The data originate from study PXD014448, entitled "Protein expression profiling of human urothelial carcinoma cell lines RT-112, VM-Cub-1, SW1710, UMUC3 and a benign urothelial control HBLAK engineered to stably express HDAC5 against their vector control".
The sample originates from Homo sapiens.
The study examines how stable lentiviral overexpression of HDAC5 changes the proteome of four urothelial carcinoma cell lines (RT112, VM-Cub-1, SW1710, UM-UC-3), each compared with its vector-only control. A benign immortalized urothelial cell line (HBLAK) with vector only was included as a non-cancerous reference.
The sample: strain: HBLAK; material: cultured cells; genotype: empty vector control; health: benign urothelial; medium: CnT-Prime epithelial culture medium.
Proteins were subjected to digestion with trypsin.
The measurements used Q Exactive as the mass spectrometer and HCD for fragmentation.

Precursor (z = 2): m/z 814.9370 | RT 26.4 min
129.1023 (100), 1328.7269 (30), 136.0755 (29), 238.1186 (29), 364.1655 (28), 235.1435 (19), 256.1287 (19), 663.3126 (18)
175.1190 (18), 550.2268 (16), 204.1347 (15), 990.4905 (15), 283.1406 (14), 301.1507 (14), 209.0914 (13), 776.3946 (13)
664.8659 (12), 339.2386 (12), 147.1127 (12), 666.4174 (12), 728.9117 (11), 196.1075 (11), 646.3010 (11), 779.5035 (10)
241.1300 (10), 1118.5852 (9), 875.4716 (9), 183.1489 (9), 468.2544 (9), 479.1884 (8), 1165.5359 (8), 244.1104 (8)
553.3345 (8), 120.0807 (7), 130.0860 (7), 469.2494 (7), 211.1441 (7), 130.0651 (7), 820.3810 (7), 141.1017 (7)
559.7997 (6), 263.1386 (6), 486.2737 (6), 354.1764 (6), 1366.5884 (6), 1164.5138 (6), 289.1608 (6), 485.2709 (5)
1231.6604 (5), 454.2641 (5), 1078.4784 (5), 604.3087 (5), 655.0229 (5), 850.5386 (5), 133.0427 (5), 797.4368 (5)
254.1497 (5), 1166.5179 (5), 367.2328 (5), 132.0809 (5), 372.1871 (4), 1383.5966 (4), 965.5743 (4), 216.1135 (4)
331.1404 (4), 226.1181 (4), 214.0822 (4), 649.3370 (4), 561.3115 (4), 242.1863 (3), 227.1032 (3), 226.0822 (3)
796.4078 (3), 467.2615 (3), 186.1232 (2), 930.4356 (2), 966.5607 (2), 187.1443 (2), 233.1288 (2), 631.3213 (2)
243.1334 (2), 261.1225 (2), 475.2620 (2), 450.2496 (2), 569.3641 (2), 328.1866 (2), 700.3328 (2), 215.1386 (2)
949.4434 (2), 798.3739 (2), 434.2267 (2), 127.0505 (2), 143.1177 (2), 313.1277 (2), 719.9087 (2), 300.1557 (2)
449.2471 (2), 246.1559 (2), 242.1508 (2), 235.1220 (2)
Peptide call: (+57.02)-DKPLKDVIIADC(+57.02)GK (fairly high, 90%)
Modifications: carbamidomethylation on the N-terminus and carbamidomethylation on C12; Formula: C70H121N19O23S; Calculated mass: 1627.8603 Da; Error: -0.5 ppm; Protein match: Peptidyl-prolyl cis-trans isomerase B (PPIB, P23284); Location: 191-204; Precursor neutral mass: 1627.859 Da
Peak annotations: y1-18 (129.1023) | y1-17 (130.0860) | immonium C(cam) (133.0427) | y1 (147.1127) | y2-18 (186.1232) | y2 (204.1347) | b2-18 (283.1406) | int(IAD) (300.1557) | b2 (301.1507) | int(DVI) (328.1866) | int(KPL) (339.2386) | y3 (364.1655) | int(PLKD) (454.2641) | y4 (479.1884) | y5 (550.2268) | int(PLKDV) (553.3345) | y10^2+ (559.7997) | y6 (663.3126) | y12^2+ (664.8659) | int(PLKDVI) (666.4174) | y13-18^2+ (719.9087) | y13^2+ (728.9117) | y7 (776.3946) | y8 (875.4716) | b8 (966.5607) | y9 (990.4905) | y10 (1118.5852) | y11 (1231.6604) | y12 (1328.7269)